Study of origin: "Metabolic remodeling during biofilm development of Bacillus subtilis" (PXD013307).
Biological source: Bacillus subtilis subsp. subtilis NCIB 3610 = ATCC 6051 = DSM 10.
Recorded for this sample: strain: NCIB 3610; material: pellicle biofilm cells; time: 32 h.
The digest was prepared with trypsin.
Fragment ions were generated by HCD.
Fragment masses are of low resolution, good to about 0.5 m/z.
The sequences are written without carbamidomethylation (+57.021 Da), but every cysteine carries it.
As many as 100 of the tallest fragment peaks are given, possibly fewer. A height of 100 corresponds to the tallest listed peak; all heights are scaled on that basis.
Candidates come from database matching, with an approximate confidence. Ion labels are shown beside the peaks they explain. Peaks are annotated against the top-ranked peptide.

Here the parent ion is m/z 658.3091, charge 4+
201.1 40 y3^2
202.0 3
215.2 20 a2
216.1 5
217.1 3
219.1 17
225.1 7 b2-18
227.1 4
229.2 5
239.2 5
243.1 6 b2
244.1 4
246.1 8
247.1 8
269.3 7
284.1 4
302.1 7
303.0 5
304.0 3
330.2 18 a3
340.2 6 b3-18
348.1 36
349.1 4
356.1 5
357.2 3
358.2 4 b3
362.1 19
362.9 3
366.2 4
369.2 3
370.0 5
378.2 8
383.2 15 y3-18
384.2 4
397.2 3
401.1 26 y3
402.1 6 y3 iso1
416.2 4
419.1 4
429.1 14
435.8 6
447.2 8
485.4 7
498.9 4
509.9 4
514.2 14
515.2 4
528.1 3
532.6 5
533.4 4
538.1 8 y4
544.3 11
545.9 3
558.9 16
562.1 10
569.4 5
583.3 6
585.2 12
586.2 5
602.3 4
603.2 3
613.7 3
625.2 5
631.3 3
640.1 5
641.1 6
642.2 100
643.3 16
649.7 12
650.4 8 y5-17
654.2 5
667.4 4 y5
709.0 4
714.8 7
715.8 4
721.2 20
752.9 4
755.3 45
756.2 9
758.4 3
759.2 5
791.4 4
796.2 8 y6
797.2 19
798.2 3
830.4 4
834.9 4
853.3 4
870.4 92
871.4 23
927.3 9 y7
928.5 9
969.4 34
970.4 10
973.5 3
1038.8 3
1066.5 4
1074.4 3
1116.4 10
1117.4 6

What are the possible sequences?
ELDLGWTRDELHTHMEEHPER (99%)

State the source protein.
Putative cysteine ligase BshC (bshC, P55342), residues 306 to 326.

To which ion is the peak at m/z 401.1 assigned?
m/z 401.1 is due to y3, that is, the last 3 residues (PER), charge 1+.

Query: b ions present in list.
b2 and b3.